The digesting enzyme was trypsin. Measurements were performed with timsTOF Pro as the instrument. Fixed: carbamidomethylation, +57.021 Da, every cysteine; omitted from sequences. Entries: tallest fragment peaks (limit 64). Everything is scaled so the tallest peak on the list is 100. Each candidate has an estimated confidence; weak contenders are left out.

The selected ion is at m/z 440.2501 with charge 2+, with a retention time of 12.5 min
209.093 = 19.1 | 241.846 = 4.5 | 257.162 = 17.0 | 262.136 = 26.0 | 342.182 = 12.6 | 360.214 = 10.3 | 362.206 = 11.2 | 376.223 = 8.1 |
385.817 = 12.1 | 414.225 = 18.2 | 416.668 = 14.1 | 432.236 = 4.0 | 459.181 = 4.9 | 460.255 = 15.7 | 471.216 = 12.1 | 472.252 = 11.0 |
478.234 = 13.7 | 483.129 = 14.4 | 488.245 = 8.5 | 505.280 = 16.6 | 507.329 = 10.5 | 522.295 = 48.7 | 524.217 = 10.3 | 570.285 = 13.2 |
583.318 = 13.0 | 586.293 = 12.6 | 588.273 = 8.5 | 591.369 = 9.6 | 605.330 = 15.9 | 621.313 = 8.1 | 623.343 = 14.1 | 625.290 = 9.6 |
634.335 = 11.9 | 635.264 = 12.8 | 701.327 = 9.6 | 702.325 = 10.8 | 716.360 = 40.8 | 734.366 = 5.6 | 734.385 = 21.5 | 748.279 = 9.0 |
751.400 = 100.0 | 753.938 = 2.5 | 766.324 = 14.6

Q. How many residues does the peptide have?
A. Residue count: 7.

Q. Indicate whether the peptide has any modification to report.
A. The answer is no.

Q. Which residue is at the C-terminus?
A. K = lysine.

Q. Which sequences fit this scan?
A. KQTFLDK
Probability correct: 98%

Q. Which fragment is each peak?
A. b2+ 257.162, TFL internal 362.206, b4+ 505.280, y4+ 522.295, y5-H2O+ 605.330, y5+ 623.343, b6-NH3+ 716.360, y6+ 751.400

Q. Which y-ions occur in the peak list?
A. y4, y5 and y6.